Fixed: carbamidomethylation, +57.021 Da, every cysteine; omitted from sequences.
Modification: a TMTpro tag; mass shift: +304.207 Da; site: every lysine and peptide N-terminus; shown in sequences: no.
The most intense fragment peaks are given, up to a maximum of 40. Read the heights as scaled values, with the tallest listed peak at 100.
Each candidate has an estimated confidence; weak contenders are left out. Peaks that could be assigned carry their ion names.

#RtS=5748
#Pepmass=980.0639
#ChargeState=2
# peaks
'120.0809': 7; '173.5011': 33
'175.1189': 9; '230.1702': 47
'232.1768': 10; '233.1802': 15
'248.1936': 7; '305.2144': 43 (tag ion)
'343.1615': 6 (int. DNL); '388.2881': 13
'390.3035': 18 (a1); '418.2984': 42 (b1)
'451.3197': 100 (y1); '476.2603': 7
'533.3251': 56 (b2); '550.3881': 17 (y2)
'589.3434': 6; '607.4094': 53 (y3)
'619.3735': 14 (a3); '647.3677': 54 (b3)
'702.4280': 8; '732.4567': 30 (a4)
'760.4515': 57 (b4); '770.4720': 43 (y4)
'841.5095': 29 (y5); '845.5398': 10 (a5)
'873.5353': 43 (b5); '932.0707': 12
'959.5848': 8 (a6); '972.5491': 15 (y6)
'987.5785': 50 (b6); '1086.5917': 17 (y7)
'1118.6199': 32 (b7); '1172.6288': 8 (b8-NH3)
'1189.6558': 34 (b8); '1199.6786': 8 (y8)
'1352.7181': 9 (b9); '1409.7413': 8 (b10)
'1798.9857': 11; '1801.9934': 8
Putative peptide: LDNLLNMAYGVK
Probability correct: 99%
Calculated monoisotopic mass: 1958.1156 Da | Explained intensity: 81% | Bond coverage: 11 of 11 | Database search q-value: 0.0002 | Precursor neutral mass: 1958.113 Da

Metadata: Organism(s): Rattus norvegicus. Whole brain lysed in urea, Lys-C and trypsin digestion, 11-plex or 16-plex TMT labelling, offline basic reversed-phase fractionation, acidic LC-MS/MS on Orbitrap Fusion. The sample: material: whole brain. The digest was prepared with trypsin. Instrument used: Orbitrap Fusion. Fragmentation used: HCD.